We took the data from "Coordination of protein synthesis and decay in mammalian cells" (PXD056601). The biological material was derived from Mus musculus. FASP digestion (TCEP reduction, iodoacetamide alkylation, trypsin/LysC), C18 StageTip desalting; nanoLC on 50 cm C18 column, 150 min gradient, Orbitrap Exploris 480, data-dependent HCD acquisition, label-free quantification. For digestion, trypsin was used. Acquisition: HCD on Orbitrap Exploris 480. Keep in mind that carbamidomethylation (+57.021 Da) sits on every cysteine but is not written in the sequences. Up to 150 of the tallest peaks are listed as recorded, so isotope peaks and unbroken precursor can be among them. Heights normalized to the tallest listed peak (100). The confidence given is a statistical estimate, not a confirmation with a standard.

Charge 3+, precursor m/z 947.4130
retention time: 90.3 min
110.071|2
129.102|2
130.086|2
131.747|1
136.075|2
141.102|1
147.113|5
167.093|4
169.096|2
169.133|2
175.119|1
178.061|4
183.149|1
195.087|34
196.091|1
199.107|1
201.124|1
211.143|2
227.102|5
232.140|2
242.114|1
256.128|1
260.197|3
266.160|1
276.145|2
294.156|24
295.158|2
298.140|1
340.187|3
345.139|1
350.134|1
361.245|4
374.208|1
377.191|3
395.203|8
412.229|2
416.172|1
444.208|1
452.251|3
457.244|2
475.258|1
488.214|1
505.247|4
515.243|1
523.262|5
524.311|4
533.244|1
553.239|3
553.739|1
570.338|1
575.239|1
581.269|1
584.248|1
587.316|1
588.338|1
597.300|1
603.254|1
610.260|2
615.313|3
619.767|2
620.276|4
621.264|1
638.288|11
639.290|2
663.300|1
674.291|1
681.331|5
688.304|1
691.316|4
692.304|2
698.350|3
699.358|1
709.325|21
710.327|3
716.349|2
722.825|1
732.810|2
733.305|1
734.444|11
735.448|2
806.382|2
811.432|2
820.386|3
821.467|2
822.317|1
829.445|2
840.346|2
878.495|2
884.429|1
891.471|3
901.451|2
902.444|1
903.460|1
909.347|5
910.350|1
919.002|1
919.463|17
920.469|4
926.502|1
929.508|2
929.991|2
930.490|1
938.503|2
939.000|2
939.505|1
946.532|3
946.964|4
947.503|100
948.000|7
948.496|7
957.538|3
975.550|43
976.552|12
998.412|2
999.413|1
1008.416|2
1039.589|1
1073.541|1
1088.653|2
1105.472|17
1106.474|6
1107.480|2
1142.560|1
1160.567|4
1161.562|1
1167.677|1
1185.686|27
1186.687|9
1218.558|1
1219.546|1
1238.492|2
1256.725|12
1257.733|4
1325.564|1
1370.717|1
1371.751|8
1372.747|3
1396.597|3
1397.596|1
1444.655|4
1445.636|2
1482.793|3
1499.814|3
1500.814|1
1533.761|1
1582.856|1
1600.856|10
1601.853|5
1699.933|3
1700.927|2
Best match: ASPASSSSGHEPTEAPELPVSCEWDGR - very likely
PTMs: only the fixed ones
Formula: C118H178N34O46S
Theoretical neutral mass: 2839.2355 Da
Precursor error: -6.5 ppm
Backbone bonds with an ion: 13 of 26
Neutral mass: 2839.217 Da
Marked peaks:
110.071,Imm-H
175.119,y1
232.140,y2
256.128,b3
515.243,y4-H2O
533.244,y4
553.239,y9 2+
553.739,y9 2+ isotope
674.291,y11 2+
722.825,y12 2+
822.317,y6
909.347,y7
910.350,y7 isotope
998.412,b11
999.413,b11 isotope
1008.416,y8
1105.472,y9
1106.474,y9 isotope
1107.480,y9 2nd isotope
1218.558,y10
1325.564,b14
1396.597,b15
1397.596,b15 isotope
1444.655,y12
Looks chimeric with: GHVTQDAPIPGSPLYTIK (2+), giving y1 147.113, b2 195.087, y2 260.197, b3 294.156, y3 361.245, b4 395.203, b5 523.262, b6 638.288, b7 709.325, y6 734.444, b8 806.382, y8 878.495, b9 919.463, y9 975.550, b11 1073.541, b12 1160.567, y11 1185.686, y12 1256.725, y13 1371.751, y14 1499.814, b15 1533.761, y15 1600.856, y16 1699.933